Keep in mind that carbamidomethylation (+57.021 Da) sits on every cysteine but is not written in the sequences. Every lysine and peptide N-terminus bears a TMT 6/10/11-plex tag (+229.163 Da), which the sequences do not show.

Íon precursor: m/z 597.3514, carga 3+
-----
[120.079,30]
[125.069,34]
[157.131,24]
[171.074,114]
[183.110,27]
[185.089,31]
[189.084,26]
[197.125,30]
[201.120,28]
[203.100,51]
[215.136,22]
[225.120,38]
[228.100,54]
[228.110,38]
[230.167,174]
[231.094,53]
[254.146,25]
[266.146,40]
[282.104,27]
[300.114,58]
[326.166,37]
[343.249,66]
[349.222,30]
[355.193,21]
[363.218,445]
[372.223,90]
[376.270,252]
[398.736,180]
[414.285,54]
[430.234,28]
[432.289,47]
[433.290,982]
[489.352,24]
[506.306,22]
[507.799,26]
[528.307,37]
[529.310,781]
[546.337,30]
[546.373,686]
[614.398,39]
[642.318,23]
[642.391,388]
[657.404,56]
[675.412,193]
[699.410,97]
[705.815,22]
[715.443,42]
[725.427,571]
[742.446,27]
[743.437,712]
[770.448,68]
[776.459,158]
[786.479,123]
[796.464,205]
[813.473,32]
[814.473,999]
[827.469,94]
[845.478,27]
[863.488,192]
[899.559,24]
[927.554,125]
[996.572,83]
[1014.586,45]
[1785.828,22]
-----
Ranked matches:
- LADITAISTELGK [very strong, 99%]
Mods: only the fixed ones
Molecular formula: C74[13C]8H142N16[15N]2O25
Monoisotopic mass: 1789.0603 Da
Precursor mass error: -15.6 ppm
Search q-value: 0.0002
Source protein: Pleckstrin homology domain-containing family M member 2 (Plekhm2, Q80TQ5)
Organism: Mus musculus
Observed mass: 1789.032 Da
Residues whose order the peaks leave open: none
Interpreted peaks:
171.07 int ST-H2O
183.11 int IS-H2O
189.08 int ST
197.13 int IT-H2O
201.12 int IS
203.10 int TE-CO
215.14 int IT
230.17 tag ion
231.09 int TE
343.25 b(1)
376.27 y(1)
414.29 b(2)
433.29 y(2)
529.31 b(3)
546.37 y(3)
614.40 a(4)
642.39 b(4)
657.40 y(4)-H2O
675.41 y(4)
715.44 a(5)
725.43 b(5)-H2O
743.44 b(5)
776.46 y(5)
786.48 a(6)
796.46 b(6)-H2O
814.47 b(6)
845.48 y(6)-H2O
863.49 y(6)
899.56 a(7)
927.55 b(7)
996.57 b(8)-H2O
1014.59 b(8)

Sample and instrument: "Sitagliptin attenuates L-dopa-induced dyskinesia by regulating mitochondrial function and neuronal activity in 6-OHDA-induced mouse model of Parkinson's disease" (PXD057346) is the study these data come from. The sample was taken from Mus musculus. The sample: run type: fraction series; material: striatum; mixed conditions: vehicle + L-dopa and sitagliptin + L-dopa; fraction: fraction 11. Digested with trypsin. The peptide ions were fragmented by HCD; the mass spectrometer was Orbitrap Exploris 240.